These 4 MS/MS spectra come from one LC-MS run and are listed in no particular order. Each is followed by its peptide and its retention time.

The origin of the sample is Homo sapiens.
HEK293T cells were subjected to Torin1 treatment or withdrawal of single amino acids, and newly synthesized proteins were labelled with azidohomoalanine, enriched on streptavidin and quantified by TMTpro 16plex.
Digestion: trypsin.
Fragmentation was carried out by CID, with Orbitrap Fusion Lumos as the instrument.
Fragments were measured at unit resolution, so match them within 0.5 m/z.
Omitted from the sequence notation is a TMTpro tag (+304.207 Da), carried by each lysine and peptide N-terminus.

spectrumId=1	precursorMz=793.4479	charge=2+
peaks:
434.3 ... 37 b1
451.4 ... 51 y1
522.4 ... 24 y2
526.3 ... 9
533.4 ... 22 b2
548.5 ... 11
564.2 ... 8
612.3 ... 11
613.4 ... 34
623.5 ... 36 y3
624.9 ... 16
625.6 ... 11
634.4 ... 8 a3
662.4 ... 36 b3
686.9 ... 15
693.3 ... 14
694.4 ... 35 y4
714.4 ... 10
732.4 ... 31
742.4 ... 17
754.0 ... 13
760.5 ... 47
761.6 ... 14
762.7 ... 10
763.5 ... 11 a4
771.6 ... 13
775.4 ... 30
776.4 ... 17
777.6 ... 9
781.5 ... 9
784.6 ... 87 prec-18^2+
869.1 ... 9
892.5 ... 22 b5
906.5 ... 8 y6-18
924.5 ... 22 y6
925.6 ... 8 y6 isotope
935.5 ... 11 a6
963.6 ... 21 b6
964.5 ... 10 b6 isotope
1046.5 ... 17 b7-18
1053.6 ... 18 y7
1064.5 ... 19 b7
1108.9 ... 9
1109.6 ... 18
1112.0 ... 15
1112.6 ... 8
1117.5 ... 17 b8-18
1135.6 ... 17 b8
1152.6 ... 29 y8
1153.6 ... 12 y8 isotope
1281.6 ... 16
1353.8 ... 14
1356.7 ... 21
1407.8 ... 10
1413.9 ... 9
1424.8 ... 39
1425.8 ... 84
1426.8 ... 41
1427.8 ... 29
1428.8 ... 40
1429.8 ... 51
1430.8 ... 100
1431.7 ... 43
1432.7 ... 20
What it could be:
1) EVEETATAK (0.99)
Elution time: 5.9 minutes

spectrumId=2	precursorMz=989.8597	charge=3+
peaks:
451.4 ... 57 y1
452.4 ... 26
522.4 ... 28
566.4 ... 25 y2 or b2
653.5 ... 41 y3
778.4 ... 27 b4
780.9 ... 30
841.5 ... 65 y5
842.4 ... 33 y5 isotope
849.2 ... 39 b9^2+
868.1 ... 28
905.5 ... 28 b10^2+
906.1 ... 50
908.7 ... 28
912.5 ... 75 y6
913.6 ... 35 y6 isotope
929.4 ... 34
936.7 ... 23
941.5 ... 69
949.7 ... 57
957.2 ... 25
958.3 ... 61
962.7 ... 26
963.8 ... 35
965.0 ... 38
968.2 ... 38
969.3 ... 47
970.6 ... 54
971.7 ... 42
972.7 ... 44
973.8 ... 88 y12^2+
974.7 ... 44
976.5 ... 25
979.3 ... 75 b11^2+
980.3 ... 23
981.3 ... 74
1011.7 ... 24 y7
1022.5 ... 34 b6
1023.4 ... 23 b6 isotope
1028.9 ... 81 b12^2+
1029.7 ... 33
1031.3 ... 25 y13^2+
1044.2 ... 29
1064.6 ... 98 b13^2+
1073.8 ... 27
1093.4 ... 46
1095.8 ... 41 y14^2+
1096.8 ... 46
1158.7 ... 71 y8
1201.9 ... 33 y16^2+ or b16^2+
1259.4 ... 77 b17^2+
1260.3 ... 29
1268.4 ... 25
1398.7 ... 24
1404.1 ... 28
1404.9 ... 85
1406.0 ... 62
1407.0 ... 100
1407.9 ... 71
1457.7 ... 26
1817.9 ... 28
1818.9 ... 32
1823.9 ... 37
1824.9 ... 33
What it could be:
1) FNPDEDKQNLFVAGMSDK (0.99)
Elution time: 62.1 minutes

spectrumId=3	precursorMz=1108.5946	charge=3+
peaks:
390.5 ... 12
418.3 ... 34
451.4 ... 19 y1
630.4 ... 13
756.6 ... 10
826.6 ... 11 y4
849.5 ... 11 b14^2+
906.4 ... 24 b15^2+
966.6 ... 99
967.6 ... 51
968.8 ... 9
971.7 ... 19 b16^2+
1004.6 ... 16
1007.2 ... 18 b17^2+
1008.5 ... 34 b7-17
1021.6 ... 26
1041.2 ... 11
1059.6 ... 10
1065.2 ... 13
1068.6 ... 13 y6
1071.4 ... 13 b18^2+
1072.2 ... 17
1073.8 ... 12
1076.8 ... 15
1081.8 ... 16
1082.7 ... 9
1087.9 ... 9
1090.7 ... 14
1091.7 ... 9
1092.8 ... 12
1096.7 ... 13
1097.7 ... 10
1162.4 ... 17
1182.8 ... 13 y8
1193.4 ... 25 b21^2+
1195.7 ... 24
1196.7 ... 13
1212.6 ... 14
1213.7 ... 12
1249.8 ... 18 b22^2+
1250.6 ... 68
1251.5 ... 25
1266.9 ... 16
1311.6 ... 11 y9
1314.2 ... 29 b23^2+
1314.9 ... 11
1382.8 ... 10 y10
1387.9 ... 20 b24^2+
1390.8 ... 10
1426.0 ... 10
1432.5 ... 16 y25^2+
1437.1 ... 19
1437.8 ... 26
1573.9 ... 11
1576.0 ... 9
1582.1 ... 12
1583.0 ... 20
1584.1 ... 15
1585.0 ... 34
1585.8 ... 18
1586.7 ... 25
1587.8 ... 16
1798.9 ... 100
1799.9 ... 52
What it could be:
1) RPPPSSVNTGGITEIMAEGGELEFVK (0.99)
Elution time: 86.3 minutes

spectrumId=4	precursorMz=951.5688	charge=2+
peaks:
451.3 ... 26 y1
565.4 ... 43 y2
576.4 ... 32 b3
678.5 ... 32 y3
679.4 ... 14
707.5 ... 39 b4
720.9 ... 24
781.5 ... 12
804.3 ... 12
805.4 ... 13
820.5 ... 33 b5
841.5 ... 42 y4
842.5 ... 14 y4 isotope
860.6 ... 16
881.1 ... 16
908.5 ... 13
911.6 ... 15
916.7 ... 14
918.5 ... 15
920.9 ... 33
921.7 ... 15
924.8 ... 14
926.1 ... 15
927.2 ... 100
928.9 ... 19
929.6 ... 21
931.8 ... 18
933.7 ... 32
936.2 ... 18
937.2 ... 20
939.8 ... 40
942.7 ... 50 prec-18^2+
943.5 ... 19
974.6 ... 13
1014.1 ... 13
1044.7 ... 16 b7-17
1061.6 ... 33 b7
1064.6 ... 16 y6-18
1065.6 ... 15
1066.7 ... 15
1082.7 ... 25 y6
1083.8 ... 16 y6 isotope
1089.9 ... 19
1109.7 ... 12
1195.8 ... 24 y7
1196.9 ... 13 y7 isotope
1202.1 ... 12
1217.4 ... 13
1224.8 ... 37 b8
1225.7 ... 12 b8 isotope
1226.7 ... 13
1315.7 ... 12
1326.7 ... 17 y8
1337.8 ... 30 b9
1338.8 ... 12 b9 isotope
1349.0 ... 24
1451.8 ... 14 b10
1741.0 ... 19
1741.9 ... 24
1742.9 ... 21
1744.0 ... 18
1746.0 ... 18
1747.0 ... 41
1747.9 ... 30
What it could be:
1) SLAMLQLYINK (0.99)
Elution time: 88.5 minutes